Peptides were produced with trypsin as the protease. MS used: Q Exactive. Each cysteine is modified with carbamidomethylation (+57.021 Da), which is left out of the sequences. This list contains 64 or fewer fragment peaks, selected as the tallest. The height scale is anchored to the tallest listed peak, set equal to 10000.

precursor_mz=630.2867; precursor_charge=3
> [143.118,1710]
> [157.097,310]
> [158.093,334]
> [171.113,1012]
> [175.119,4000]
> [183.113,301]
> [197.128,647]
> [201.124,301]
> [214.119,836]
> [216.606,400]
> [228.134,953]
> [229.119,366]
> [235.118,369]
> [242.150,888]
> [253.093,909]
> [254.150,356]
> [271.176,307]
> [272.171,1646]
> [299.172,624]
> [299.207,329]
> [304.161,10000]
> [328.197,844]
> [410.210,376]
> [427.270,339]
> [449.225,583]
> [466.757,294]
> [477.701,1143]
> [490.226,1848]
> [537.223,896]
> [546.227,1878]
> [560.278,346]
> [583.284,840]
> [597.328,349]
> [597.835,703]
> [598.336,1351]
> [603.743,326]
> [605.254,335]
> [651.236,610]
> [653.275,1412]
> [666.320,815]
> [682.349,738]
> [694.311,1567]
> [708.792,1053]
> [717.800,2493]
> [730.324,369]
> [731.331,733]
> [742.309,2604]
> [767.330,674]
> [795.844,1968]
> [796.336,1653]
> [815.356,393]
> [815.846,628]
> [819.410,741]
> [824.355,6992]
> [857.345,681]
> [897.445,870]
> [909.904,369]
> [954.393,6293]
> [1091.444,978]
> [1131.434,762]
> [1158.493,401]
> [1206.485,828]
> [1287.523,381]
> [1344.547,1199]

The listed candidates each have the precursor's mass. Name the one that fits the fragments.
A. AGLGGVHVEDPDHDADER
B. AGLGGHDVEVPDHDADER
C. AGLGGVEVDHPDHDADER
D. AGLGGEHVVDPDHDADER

Which one? C, AGLGGVEVDHPDHDADER.

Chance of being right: 0.99
Assignments: internal GL-CO (143.118); internal GV (157.097); y1-NH3 (158.093); internal GL (171.113); y1 (175.119); internal VE-CO (201.124); internal GGV (214.119); internal GLG (228.134); internal VE (229.119); internal HP (235.118); b3 (242.150); internal DH (253.093); a4 (271.176); b4 (299.172); y2 (304.161); y8^2 (477.701); y4 (490.226); y9-H2O^2 (537.223); y9^2 (546.227); y10^2 (603.743); y5 (605.254); internal PDHDAD (651.236); y11^2 (653.275); y12-H2O^2 (708.792); y12^2 (717.800); y6 (742.309); y13^2 (767.330); y14^2 (795.844); y15-H2O^2 (815.356); y15-NH3^2 (815.846); y15^2 (824.355); y7 (857.345); y8 (954.393); y9 (1091.444); y10 (1206.485); y11-H2O (1287.523)